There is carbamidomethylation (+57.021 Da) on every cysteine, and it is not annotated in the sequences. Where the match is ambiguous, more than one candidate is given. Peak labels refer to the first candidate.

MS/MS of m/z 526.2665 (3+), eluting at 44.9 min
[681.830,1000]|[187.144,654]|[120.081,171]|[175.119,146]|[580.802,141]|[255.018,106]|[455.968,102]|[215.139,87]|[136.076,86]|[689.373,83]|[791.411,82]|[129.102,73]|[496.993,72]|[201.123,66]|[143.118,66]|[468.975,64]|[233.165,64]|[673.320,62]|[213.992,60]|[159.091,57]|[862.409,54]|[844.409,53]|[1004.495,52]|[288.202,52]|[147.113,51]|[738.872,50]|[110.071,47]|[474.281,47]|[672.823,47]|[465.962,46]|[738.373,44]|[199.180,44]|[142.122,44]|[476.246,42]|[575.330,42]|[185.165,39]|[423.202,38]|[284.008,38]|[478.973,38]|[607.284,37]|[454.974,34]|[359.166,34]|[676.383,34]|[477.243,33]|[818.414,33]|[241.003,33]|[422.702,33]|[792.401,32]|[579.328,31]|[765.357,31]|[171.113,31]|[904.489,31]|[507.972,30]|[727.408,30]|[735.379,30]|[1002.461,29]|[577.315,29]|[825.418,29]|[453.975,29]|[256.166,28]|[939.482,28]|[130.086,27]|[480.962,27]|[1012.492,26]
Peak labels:
y1+ +R	175.119
y3+ +LW	474.281
y5+ +SQ	689.373
y6+ +E	818.414
y7+ +W	1004.495
y8++ +R	580.802
y10++ +SD	681.830
y11++ +I	738.373
b2+ +TI	215.139
y10-H2O++	672.823
y10-NH3++	673.320
a2+	187.144
int IS	201.123
int SDR	359.166
immonium W	159.091
y11++ isotope	738.872
Putative IDs:
  TISDRWESQLWR (0.99)
Theoretical neutral mass: 1575.7794 Da
Mass error: -1.1 ppm
Intensity explained: 53%
Observed mass: 1575.778 Da

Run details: The sample material stems from Homo sapiens. Enzymatic digestion was performed using trypsin. Fragmentation | HCD.